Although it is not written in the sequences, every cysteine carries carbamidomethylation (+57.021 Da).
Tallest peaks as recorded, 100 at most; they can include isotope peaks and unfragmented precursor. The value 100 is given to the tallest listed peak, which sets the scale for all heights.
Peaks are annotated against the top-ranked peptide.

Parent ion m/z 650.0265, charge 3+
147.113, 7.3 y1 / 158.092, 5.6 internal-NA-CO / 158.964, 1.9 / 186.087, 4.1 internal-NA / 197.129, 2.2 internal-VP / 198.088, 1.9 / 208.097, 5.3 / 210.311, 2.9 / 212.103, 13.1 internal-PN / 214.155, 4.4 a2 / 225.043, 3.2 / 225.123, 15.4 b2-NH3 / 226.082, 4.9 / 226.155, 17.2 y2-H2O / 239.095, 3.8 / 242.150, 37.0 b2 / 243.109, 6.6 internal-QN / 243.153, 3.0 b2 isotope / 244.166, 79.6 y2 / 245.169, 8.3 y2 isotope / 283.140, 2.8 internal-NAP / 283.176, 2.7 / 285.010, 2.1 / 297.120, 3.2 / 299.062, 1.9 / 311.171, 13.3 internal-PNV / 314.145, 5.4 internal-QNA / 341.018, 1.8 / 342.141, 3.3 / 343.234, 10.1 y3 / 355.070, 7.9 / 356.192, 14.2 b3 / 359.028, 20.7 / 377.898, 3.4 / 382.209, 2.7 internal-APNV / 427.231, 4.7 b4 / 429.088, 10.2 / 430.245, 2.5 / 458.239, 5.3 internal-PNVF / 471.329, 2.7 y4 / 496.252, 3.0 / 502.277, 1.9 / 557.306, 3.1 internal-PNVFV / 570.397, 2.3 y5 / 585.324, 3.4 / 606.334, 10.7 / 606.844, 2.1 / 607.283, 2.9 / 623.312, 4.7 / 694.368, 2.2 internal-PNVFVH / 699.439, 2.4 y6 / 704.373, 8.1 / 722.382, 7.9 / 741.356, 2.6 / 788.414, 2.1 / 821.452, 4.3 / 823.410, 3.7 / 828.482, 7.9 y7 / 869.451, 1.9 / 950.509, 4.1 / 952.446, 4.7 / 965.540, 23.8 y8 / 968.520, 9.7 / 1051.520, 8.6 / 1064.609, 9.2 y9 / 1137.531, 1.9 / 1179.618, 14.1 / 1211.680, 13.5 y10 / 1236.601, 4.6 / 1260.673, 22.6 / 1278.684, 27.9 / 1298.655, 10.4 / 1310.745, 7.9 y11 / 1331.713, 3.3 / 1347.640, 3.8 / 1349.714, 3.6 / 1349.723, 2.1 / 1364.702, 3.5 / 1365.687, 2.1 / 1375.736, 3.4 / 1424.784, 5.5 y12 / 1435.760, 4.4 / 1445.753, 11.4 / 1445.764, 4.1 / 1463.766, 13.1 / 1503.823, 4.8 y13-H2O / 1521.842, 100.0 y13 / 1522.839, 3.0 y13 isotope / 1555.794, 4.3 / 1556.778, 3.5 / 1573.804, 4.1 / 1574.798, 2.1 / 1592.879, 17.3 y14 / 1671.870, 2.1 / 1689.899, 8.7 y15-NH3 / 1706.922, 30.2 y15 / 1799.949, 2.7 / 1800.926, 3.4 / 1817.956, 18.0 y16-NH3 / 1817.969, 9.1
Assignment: IQNAPNVFVHEEVKVPK
Estimated probability: 0.99
Chemical formula: C89H142N24O25
Calculated mass: 1947.0578 Da
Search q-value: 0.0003
Organism: Nitrososphaera viennensis
Neutral mass: 1947.058 Da

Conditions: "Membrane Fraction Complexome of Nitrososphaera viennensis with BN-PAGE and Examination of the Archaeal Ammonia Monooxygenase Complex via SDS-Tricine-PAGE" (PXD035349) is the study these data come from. Sample origin: Nitrososphaera viennensis EN76. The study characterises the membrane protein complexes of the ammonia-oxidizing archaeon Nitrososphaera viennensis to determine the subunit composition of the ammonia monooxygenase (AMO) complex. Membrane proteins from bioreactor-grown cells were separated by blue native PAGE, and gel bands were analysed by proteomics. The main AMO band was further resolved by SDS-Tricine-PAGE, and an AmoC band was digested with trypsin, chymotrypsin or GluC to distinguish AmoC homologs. Conditions of this sample: strain: EN76; material: membrane fraction; medium: freshwater medium with ammonium chloride and pyruvate; setting: continuous bioreactor culture; extract: n-dodecyl-beta-D-maltoside solubilised membrane proteins, gel bands. Digested with trypsin. Spectra were acquired on Q Exactive HF. The peak lists were processed by MaxQuant, which moves fragments of known charge to their 1+ m/z.